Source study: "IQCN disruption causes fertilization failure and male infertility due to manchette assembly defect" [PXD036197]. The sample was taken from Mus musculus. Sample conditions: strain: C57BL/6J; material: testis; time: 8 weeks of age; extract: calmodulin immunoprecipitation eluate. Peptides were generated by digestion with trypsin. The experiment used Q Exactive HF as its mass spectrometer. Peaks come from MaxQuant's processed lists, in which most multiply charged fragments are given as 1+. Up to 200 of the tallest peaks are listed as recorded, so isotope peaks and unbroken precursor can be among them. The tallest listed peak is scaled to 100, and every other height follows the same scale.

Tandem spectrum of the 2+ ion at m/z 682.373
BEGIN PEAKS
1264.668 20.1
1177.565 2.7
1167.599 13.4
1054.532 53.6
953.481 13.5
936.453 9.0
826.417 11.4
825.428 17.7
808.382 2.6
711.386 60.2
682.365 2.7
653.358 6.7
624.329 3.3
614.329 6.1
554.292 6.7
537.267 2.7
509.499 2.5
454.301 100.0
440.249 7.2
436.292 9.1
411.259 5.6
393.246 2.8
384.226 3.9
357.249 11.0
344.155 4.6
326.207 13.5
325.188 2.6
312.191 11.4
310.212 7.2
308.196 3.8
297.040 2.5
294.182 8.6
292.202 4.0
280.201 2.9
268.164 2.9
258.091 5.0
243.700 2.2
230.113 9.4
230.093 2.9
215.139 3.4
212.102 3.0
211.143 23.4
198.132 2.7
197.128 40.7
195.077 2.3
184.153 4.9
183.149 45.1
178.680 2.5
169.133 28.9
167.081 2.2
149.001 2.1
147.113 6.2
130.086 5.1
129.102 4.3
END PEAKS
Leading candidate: VPITQNPC[Carbamidomethyl]PPLK - 0.99
Modifications: carbamidomethylation on C8
Elemental formula: C61H102N16O17S
Theoretical neutral mass: 1362.7330 Da
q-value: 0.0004
Precursor neutral mass: 1362.731 Da
Order taken from the database: P10-L11
Identified fragments:
129.102 → y1-18
130.086 → y1-17
147.113 → y1
169.133 → a2
183.149 → int. PI-28
184.153 → int. PI-28 iso1
197.128 → b2
198.132 → b2 iso1
211.143 → int. PI
212.102 → int. NP
215.139 → int. IT
230.093 → int. PC[Carbamidomethyl]-28
230.113 → int. TQ
258.091 → int. PC[Carbamidomethyl]
292.202 → b3-18
294.182 → int. PIT-18
308.196 → int. PPL
310.212 → b3
312.191 → int. PIT
344.155 → int. TQN
357.249 → y3
393.246 → b4-18
411.259 → b4
436.292 → y4-18
440.249 → int. PITQ
454.301 → y4
554.292 → int. PITQN
614.329 → y5
624.329 → y11-17^2
653.358 → b6
711.386 → y6
825.428 → y7
936.453 → y8-17
953.481 → y8
1054.532 → y9
1264.668 → y11